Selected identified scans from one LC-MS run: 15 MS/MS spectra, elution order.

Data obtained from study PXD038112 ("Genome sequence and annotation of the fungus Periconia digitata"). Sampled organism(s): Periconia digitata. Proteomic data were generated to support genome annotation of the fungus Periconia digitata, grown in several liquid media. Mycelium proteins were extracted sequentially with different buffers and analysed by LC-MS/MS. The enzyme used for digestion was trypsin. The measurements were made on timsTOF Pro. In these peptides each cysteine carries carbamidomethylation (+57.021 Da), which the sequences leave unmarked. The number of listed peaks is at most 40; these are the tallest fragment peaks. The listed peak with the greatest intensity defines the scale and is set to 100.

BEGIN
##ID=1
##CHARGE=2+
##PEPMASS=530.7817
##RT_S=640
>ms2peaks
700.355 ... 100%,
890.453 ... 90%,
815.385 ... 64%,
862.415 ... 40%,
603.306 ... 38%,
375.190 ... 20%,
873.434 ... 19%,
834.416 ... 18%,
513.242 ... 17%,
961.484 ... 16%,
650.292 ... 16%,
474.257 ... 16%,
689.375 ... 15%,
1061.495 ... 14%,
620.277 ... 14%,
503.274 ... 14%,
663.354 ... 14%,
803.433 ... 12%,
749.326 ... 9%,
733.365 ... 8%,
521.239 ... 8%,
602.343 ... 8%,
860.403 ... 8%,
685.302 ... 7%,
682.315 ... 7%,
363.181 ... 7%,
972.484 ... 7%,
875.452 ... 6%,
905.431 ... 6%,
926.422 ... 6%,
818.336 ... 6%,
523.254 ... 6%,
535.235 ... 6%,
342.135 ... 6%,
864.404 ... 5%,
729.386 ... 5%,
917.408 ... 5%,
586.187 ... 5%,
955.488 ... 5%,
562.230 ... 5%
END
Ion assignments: 503.274 [y5], 602.343 [y6 +V], 689.375 [y7 +S], 803.433 [y8 +N], 890.453 [y9 +S], 700.355 [b8], 873.434 [y9-NH3], 972.484 [y10-NH3]
Call: AVSNSVAAVDK
Probability: 0.99
Precursor error: -6.8 ppm; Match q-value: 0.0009; Observed mass: 1059.549 Da

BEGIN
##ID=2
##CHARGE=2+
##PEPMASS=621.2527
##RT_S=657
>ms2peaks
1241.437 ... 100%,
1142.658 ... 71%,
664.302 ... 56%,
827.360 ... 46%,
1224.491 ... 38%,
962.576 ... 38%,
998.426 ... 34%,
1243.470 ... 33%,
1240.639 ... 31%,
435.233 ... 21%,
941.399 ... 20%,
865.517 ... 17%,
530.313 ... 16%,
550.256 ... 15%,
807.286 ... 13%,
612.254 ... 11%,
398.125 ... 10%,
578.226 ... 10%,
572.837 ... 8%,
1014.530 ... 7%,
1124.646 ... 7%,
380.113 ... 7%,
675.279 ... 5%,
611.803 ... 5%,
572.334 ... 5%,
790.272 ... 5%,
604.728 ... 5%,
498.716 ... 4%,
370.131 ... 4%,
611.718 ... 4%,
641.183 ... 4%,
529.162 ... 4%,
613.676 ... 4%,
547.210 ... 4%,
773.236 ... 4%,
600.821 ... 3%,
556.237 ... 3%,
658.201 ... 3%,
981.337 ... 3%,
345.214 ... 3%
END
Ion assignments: 435.233 [y3 +PYR], 550.256 [y4 +D], 664.302 [y5 +N], 827.360 [y6 +Y], 941.399 [y7 +N], 998.426 [y8 +G], 578.226 [b6], 807.286 [b8 +ND], 398.125 [b5-NH3], 790.272 [b8-NH3], 612.254 [p-H2O^2+]
Call: GGEGNYNDPYR
Probability: 0.99
Precursor error: -16.1 ppm; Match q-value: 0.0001; Observed mass: 1240.491 Da

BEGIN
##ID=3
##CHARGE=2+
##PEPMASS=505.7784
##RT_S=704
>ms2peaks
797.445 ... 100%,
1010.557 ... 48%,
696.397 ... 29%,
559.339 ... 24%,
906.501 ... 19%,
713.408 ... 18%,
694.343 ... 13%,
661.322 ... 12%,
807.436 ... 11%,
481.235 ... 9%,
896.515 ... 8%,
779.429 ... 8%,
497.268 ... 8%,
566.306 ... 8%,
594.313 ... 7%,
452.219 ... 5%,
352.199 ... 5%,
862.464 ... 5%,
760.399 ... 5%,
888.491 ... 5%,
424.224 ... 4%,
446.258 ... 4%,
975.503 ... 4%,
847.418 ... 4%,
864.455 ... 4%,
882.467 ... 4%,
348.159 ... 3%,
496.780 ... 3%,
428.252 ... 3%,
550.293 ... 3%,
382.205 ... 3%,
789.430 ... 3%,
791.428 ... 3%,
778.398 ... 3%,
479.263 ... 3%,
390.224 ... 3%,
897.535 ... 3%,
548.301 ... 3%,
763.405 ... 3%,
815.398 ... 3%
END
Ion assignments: 446.258 [y4], 559.339 [y5 +I], 696.397 [y6 +H], 797.445 [y7 +T], 896.515 [y8 +V], 452.219 [b4], 694.343 [b6 +IE], 807.436 [b7 +L], 864.455 [b8 +G], 428.252 [y4-H2O], 779.429 [y7-H2O], 390.224 [y7-H2O^2+], 789.430 [b7-H2O], 847.418 [b8-NH3], 424.224 [a4], 496.780 [p-H2O^2+], 497.268 [p-NH3^2+], 1010.557 [p], 481.235 [internal-THIE]
Call: NVTHIELGK
Probability: 0.99
Precursor error: -13.2 ppm; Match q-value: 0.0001; Observed mass: 1009.542 Da

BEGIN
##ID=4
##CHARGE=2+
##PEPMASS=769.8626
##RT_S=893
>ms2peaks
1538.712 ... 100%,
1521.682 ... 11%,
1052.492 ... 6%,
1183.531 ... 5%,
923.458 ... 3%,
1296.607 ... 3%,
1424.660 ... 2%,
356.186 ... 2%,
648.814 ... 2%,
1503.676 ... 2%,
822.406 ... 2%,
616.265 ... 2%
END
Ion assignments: 822.406 [y6], 923.458 [y7 +T], 1052.492 [y8 +E], 1183.531 [y9 +M], 1296.607 [y10 +L], 648.814 [y10^2+], 1424.660 [y11 +Q], 356.186 [b3 +NQL], 616.265 [b5 +ME], 1538.712 [p]
Call: NQLMETNEEFKR
Probability: 0.99
Precursor error: -5.7 ppm; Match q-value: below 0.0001; Observed mass: 1537.711 Da

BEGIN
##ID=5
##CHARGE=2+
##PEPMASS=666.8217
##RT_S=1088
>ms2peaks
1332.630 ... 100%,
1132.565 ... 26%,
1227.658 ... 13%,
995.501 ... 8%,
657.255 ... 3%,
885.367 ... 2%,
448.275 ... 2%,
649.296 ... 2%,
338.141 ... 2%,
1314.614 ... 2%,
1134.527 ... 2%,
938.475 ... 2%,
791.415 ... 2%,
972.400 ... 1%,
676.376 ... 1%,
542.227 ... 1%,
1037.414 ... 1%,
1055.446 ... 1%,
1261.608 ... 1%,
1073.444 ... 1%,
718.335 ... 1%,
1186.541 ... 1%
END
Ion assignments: 448.275 [y4], 676.376 [y6 +VE], 791.415 [y7 +D], 938.475 [y8 +F], 995.501 [y9 +G], 1132.565 [y10 +H], 1261.608 [y11 +E], 338.141 [b3 +AEH], 542.227 [b5 +GF], 657.255 [b6 +D], 885.367 [b8 +VE], 972.400 [b9 +S], 1073.444 [b10 +T], 1186.541 [b11 +I], 1055.446 [b10-H2O], 1332.630 [p]
Call: AEHGFDVESTIK
Probability: 0.99
Precursor error: -5.2 ppm; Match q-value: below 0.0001; Observed mass: 1331.629 Da

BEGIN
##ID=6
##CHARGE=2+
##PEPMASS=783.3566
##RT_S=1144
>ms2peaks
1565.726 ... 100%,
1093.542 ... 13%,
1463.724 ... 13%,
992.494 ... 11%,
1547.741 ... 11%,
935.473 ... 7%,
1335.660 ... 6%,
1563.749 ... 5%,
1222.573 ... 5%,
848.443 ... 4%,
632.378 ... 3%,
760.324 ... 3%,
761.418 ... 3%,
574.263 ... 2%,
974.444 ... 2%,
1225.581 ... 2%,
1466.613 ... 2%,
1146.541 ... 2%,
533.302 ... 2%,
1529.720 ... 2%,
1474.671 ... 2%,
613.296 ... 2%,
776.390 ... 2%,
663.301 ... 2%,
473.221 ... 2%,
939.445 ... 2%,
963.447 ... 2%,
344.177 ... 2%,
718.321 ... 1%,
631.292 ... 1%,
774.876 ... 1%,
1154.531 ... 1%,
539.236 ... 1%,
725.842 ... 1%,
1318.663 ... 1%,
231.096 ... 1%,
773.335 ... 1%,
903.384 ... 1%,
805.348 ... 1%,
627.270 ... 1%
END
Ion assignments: 663.301 [y7], 776.390 [y8 +L], 939.445 [y9 +Y], 1154.531 [y11 +NT], 1225.581 [y12 +A], 613.296 [y12^2+], 725.842 [y15^2+ +PGA], 627.270 [b7], 974.444 [b10 +YLA], 574.263 [y6-H2O]
Call: DPGAANTYLASGDTGR
Probability: 0.90
Precursor error: -8.4 ppm; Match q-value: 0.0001; Observed mass: 1564.699 Da
Probable second peptide in the scan: TELETGSSEVIASSR [z=2] - 231.096 [b2], 344.177 [b3], 473.221 [b4], 533.302 [y5], 631.292 [b6], 718.321 [b7], 805.348 [b8], 848.443 [y8], 935.473 [y9], 992.494 [y10], 1093.542 [y11], 1146.541 [b11], 1335.660 [y13]

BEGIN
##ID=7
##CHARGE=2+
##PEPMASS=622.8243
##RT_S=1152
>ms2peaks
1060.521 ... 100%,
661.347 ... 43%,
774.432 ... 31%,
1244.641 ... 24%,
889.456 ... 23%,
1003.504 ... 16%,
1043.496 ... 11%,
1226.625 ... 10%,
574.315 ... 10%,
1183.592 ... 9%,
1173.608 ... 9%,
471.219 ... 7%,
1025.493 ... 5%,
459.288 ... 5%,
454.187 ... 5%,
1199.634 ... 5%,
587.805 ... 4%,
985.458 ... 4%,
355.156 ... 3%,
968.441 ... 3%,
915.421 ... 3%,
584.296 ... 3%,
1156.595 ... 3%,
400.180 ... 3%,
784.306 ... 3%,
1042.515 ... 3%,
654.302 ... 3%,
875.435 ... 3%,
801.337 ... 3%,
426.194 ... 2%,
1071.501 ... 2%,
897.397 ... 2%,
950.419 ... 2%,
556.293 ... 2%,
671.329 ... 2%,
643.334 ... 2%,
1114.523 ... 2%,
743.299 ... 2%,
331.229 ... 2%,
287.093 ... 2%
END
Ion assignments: 331.229 [y3 +AIK], 459.288 [y4 +Q], 574.315 [y5 +D], 661.347 [y6 +S], 774.432 [y7 +L], 889.456 [y8 +D], 1003.504 [y9 +N], 1060.521 [y10 +G], 1173.608 [y11 +I], 471.219 [b5], 584.296 [b6 +L], 671.329 [b7 +S], 985.458 [b10 +DQA], 643.334 [y6-H2O], 1042.515 [y10-H2O], 1043.496 [y10-NH3], 1156.595 [y11-NH3], 454.187 [b5-NH3], 654.302 [b7-NH3], 897.397 [b9-NH3], 968.441 [b10-NH3], 1244.641 [p], 400.180 [internal-IGND]
Call: AIGNDLSDQAIK
Probability: 0.99
Precursor error: -5.4 ppm; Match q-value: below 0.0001; Observed mass: 1243.634 Da

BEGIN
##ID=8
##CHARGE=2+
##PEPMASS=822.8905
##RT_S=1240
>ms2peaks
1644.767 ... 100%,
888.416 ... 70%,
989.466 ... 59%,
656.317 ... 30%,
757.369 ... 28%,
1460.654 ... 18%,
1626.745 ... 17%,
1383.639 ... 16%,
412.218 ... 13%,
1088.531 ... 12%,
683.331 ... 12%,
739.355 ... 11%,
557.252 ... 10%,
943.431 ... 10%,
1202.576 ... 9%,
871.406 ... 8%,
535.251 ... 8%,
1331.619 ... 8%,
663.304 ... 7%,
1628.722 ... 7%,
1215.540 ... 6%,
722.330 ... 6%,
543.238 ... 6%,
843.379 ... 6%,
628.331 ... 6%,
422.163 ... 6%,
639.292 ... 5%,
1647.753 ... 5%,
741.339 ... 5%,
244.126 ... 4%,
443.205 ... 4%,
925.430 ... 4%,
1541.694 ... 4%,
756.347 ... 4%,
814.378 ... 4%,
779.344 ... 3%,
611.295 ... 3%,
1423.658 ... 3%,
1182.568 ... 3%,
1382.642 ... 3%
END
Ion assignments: 422.163 [y3 +CDK], 535.251 [y4 +L], 663.304 [y5 +Q], 888.416 [y7 +PQ], 989.466 [y8 +T], 1088.531 [y9 +V], 1202.576 [y10 +N], 1331.619 [y11 +E], 1460.654 [y12 +E], 443.205 [b4], 557.252 [b5 +N], 656.317 [b6 +V], 757.369 [b7 +T], 1383.639 [b12], 244.126 [y2-H2O], 871.406 [y7-NH3], 722.330 [y12-NH3^2+], 639.292 [b6-NH3], 739.355 [b7-H2O], 814.378 [p-NH3^2+], 1644.767 [p], 412.218 [internal-NVTP]
Call: AIEENVTPQQLCDK
Probability: 0.99
Precursor error: -9.7 ppm; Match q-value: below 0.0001; Observed mass: 1643.766 Da

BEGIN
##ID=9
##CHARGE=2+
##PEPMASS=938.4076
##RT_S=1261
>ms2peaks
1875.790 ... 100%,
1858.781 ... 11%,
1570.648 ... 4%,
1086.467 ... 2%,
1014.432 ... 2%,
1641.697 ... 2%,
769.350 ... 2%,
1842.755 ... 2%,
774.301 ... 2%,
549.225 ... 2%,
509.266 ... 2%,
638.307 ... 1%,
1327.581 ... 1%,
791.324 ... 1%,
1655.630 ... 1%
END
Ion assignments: 509.266 [y4], 638.307 [y5 +E], 769.350 [y6 +M], 1014.432 [y8 +NM], 1327.581 [y11 +NQA], 1570.648 [y13 +NE], 1641.697 [y14 +A], 549.225 [b5], 791.324 [b7 +NQ], 774.301 [b7-NH3], 1875.790 [p]
Call: YAANENQANMMEQYAK
Probability: 0.90
Precursor error: +4.2 ppm; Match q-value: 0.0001; Observed mass: 1874.801 Da

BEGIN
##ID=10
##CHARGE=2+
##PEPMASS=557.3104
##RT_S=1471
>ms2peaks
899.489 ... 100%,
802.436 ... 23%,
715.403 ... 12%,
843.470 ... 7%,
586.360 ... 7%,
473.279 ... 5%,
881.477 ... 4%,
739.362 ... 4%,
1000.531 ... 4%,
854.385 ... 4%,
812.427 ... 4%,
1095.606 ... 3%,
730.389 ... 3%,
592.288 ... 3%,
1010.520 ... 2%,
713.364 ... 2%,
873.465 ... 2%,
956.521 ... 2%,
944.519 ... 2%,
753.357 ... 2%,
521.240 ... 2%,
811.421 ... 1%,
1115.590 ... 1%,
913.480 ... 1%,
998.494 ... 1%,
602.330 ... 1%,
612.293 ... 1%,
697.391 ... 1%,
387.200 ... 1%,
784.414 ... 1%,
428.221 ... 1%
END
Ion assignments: 473.279 [y4], 586.360 [y5 +L], 715.403 [y6 +E], 802.436 [y7 +S], 899.489 [y8 +P], 1000.531 [y9 +T], 697.391 [y6-H2O], 784.414 [y7-H2O], 881.477 [y8-H2O], 612.293 [internal-PSELNA]
Call: LTPSELNALR
Probability: 0.99
Precursor error: -11.4 ppm; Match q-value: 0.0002; Observed mass: 1112.606 Da

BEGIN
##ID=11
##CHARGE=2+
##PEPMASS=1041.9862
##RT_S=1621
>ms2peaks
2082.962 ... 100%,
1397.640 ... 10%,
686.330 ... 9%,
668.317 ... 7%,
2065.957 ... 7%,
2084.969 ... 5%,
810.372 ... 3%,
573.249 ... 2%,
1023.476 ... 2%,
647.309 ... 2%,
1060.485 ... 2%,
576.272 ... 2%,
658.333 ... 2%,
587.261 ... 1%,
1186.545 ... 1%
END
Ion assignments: 576.272 [y6], 647.309 [y7 +A], 810.372 [y8 +Y], 1023.476 [y11 +GGV], 1186.545 [y12 +Y], 1397.640 [y14 +PN], 573.249 [b6], 686.330 [b7 +L], 1060.485 [b10 +PNY], 668.317 [b7-H2O], 2082.962 [p]
Call: GAVDETLPNYGGVYAGNGSNK
Probability: 0.90
Precursor error: -3.6 ppm; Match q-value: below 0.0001; Observed mass: 2081.958 Da

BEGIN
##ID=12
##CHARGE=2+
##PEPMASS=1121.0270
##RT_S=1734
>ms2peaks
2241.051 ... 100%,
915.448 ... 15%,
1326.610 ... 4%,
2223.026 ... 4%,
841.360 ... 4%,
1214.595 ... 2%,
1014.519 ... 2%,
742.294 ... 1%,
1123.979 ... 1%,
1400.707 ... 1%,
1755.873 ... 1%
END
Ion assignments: 915.448 [y8], 1014.519 [y9 +V], 1214.595 [y11 +EA], 1400.707 [y13 +SV], 742.294 [b7], 841.360 [b8 +V], 1326.610 [b13], 2241.051 [p]
Call: DQQDPSAVSVEAVPEQAVDTR
Probability: 0.90
Precursor error: -7.2 ppm; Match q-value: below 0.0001; Observed mass: 2240.039 Da

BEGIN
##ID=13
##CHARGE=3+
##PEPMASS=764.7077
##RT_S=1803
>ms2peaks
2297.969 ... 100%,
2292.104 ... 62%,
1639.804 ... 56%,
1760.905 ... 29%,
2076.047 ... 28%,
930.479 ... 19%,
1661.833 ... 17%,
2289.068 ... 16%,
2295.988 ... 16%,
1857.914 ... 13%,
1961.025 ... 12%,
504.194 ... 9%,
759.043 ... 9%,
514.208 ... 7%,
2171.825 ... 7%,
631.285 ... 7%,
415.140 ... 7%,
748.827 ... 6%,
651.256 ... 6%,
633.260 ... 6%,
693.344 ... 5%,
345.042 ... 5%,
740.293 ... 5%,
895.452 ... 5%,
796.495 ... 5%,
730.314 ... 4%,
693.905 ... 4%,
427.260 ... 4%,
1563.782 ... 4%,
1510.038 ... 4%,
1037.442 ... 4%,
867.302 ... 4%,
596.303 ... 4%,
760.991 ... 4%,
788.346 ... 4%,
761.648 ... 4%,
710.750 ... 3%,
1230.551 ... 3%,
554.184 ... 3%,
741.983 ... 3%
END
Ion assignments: 796.495 [y8], 427.260 [y9^2+ +G], 1661.833 [y17], 1760.905 [y18 +V], 930.479 [y19^2+ +V], 1961.025 [y20 +T], 2076.047 [y21 +D], 631.285 [b6], 748.827 [b15^2+], 415.140 [b4-H2O], 514.208 [b5-H2O], 788.346 [b16-H2O^2+], 759.043 [p-NH3^3+]
Call: DTDTVVVVDHGEDGGPLTAPIGK
Probability: 0.90
Precursor error: -11.7 ppm; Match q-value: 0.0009; Observed mass: 2291.101 Da

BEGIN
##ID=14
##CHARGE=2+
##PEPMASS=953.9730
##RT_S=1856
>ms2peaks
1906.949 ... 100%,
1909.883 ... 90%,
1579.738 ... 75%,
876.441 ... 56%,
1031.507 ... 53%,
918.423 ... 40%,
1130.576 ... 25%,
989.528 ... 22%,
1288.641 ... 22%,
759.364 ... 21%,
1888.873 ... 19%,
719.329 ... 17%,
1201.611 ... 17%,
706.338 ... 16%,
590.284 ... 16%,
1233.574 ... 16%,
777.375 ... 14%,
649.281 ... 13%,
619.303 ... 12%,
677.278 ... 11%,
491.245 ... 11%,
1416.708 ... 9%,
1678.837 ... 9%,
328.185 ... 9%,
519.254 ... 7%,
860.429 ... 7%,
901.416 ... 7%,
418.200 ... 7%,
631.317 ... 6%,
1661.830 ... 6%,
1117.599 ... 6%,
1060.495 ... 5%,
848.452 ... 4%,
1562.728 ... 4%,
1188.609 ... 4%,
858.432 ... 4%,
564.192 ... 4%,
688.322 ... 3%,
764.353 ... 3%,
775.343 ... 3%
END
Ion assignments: 418.200 [y3 +ENR], 519.254 [y4 +T], 590.284 [y5 +A], 719.329 [y6 +E], 918.423 [y8 +QA], 1031.507 [y9 +L], 1130.576 [y10 +V], 1201.611 [y11 +A], 1288.641 [y12 +S], 1416.708 [y13 +Q], 1678.837 [y15 +VY], 328.185 [b3 +DIV], 491.245 [b4 +Y], 619.303 [b5 +Q], 706.338 [b6 +S], 777.375 [b7 +A], 876.441 [b8 +V], 989.528 [b9 +L], 1188.609 [b11 +QA], 1562.728 [y14-NH3], 688.322 [b6-H2O], 759.364 [b7-H2O], 858.432 [b8-H2O], 848.452 [a8], 1906.949 [p]
Call: DIVYQSAVLQAEATENR
Probability: 0.99
Precursor error: -6.2 ppm; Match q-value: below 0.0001; Observed mass: 1905.931 Da

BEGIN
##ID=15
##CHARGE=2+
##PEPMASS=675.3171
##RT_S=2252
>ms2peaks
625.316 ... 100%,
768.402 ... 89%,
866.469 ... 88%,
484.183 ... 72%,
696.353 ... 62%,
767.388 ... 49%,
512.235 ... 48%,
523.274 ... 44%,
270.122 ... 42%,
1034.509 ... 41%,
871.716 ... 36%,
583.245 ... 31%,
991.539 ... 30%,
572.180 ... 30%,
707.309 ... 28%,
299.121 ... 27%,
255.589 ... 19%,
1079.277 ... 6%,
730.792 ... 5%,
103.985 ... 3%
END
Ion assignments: 512.235 [y4], 625.316 [y5 +I], 696.353 [y6 +A], 767.388 [y7 +A], 866.469 [y8 +V], 484.183 [b4], 583.245 [b5 +V], 1034.509 [y10-H2O], 707.309 [b7-H2O], 270.122 [a2]
Call: (-17.03)-QWGEVAAIYSDK
Probability: 0.90
Precursor error: -7.6 ppm; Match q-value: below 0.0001; Observed mass: 1348.620 Da